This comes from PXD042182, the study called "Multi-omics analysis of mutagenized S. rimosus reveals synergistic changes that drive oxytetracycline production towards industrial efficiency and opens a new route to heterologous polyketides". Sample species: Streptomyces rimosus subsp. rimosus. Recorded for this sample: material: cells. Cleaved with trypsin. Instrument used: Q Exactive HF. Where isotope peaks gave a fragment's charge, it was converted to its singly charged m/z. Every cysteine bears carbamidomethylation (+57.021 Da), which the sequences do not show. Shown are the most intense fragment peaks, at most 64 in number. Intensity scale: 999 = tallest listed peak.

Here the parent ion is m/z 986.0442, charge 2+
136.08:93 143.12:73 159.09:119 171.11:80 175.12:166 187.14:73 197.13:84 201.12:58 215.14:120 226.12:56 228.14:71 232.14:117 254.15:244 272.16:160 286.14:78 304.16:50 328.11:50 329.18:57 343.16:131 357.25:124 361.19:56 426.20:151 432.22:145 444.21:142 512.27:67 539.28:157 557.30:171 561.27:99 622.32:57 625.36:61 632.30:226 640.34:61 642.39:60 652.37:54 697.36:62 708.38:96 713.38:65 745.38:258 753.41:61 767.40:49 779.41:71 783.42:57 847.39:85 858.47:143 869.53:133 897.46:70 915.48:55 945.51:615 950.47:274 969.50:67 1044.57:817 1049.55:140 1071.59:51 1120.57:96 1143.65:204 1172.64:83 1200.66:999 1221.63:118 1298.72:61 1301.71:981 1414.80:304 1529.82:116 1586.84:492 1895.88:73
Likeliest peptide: LTGLGDLTGVVSLLAEAEGR (99%)
Molecular formula: C85H147N23O30 | Precursor mass error: +2.8 ppm | Explained intensity: 73% | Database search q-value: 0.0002 | Protein: Erythronolide synthase, modules 1 and 2 (eryA4, A0ABY3YT70) | Protein positions: 4326-4345 | Neutral mass: 1970.074 Da | Residues the ladder does not order: L1-T2
Ion assignments:
mz,ion
143.12,internal GL-CO
171.11,internal GL
175.12,y1
187.14,a2
197.13,b2-H2O
201.12,internal SL
215.14,b2
228.14,internal GLG
232.14,y2
254.15,b3-H2O
272.16,b3
286.14,internal LGD
329.18,internal TGLG
343.16,internal GLGD
361.19,y3
432.22,y4
539.28,b6-H2O
557.30,b6
561.27,y5
632.30,y6
652.37,b7-H2O
745.38,y7
753.41,b8-H2O
858.47,y8
945.51,y9
1044.57,y10
1143.65,y11
1200.66,y12
1301.71,y13
1414.80,y14
1529.82,y15
1586.84,y16